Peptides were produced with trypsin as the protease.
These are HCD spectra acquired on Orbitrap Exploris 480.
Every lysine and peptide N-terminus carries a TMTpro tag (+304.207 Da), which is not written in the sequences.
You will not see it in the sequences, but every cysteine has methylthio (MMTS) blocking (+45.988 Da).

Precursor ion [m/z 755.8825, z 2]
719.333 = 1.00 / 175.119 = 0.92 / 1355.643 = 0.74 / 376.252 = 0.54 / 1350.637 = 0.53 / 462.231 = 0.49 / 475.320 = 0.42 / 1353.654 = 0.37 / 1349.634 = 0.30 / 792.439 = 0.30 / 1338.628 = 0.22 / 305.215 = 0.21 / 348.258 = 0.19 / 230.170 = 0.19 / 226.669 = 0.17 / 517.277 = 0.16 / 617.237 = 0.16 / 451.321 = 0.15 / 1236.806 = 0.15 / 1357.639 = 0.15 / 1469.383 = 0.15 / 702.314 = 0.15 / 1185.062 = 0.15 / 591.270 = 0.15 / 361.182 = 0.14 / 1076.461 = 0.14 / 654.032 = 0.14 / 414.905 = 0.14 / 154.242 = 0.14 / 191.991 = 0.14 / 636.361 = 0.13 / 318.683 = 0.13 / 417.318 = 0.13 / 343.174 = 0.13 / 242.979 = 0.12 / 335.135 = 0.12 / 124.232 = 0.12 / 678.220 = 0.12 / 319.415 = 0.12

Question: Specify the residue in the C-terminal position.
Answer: Residue: arginine (R).

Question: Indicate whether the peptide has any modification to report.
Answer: No, none to report.

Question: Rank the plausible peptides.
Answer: AVTTDQETGER
Estimated confidence: 99%
Other possibilities: none close

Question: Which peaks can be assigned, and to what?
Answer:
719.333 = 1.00 [y6] / 175.119 = 0.92 [y1] / 1355.643 = 0.74 [?] / 376.252 = 0.54 [b1] / 1350.637 = 0.53 [?] / 462.231 = 0.49 [y4] / 475.320 = 0.42 [b2] / 1353.654 = 0.37 [?] / 1349.634 = 0.30 [?] / 792.439 = 0.30 [b5] / 1338.628 = 0.22 [?] / 305.215 = 0.21 [tag ion] / 348.258 = 0.19 [a1] / 230.170 = 0.19 [?] / 226.669 = 0.17 [?] / 517.277 = 0.16 [?] / 617.237 = 0.16 [?] / 451.321 = 0.15 [?] / 1236.806 = 0.15 [?] / 1357.639 = 0.15 [?] / 1469.383 = 0.15 [?] / 702.314 = 0.15 [?] / 1185.062 = 0.15 [?] / 591.270 = 0.15 [y5] / 361.182 = 0.14 [y3] / 1076.461 = 0.14 [?] / 654.032 = 0.14 [?] / 414.905 = 0.14 [?] / 154.242 = 0.14 [?] / 191.991 = 0.14 [?] / 636.361 = 0.13 [?] / 318.683 = 0.13 [?] / 417.318 = 0.13 [?] / 343.174 = 0.13 [y3-H2O] / 242.979 = 0.12 [?] / 335.135 = 0.12 [?] / 124.232 = 0.12 [?] / 678.220 = 0.12 [?] / 319.415 = 0.12 [?]

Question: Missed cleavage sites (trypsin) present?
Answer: There are none.

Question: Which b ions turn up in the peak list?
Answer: b1, b2 and b5.

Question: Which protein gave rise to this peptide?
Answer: DNA replication licensing factor MCM3 (MCM3, P25205), residues 381 to 391.